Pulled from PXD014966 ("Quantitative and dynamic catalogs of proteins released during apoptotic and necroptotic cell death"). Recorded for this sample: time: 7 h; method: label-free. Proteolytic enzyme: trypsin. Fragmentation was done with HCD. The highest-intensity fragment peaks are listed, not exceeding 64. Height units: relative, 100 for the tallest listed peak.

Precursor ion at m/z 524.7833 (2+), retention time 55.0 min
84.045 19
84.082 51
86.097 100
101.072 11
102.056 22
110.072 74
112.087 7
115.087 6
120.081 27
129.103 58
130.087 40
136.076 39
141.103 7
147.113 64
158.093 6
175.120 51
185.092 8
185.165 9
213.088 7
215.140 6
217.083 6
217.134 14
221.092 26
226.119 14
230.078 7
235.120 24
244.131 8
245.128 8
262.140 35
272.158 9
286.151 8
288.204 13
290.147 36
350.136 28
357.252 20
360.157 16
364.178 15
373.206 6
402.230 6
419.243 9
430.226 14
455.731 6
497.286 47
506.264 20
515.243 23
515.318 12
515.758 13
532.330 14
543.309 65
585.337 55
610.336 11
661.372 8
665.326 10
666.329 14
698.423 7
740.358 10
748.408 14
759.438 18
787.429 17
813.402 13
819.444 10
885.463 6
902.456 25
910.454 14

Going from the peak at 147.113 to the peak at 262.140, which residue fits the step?
Gap: 115.027 | Match: aspartate (D) | Residue mass: 115.027

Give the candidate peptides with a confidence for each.
RC(cam)ILPFDK
Chance of being right: 98%
Competing matches: none found

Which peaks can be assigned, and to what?
147.113 [y1], 262.140 [y2], 506.264 [y4], 430.226 [b3], 543.309 [b4], 272.158 [b4++], 787.429 [b6], 902.456 [b7], 129.103 [y1-H2O], 130.087 [y1-NH3], 244.131 [y2-H2O], 402.230 [a3], 759.438 [a6], 360.157 [internal-PFD], 84.082 [imm(K-NH3)], 86.097 [imm(L/I)], 112.087 [imm(R-NH3)], 120.081 [imm(F)]

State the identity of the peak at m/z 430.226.
m/z 430.226 is assigned as b3, that is, the first 3 residues (RCI), charge 1+.

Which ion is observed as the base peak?
At m/z 86.097 the ion is imm(L/I), which denotes the immonium ion of leucine or isoleucine.

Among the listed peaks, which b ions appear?
b3, b4, b6 and b7.

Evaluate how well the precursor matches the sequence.
That is an error of -1.4 ppm, since the calculated m/z is 524.7840.